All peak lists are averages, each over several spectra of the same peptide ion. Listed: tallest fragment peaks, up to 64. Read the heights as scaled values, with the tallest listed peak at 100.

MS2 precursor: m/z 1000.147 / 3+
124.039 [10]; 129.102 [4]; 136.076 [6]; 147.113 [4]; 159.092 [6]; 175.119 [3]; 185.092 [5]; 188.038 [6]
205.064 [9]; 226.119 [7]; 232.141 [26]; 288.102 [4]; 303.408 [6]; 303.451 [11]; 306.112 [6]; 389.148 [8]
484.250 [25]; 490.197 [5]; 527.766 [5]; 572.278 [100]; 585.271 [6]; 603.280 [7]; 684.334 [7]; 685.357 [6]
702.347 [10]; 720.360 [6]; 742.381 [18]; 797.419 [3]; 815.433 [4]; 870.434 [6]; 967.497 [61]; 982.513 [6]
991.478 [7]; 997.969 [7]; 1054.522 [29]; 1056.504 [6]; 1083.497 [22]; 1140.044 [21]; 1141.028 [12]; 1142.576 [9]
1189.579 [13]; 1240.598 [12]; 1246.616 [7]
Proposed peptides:
* GM(ox)TTTLVLGN(deam)AFDKEYWSPQGIPQDGR, 99%
Mods: oxidation on M2 and deamidation on N10; Elemental formula: C132H200N34O44S; Theoretical neutral mass: 2997.4178 Da; Explained intensity: 79%; Bond coverage: 15 of 26; Stretches of unproven order: G1-M2, T4-L6, G9-E15, P23-D25
Peaks accounted for:
124.039 [10] ?; 129.102 [4] ?; 136.076 [6] immonium Y; 147.113 [4] ?; 159.092 [6] immonium W; 175.119 [3] y1; 185.092 [5] internal-SP; 188.038 [6] ?
205.064 [9] b2; 226.119 [7] internal-PQ; 232.141 [26] y2; 288.102 [4] b3-H2O; 303.408 [6] ?; 303.451 [11] ?; 306.112 [6] b3; 389.148 [8] b4-H2O
484.250 [25] y9^2+; 490.197 [5] b5-H2O; 527.766 [5] y10^2+; 572.278 [100] y5; 585.271 [6] ?; 603.280 [7] b6-H2O; 684.334 [7] ?; 685.357 [6] y6
702.347 [10] y12^2+; 720.360 [6] b7; 742.381 [18] y7; 797.419 [3] ?; 815.433 [4] b8-H2O; 870.434 [6] y8; 967.497 [61] y9; 982.513 [6] ?
991.478 [7] ?; 997.969 [7] ?; 1054.522 [29] y10; 1056.504 [6] ?; 1083.497 [22] y19^2+; 1140.044 [21] y20^2+; 1141.028 [12] ?; 1142.576 [9] ?
1189.579 [13] y21^2+; 1240.598 [12] y11; 1246.616 [7] ?

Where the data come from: The sample analysed here came from Escherichia coli. The fragmentation method was HCD.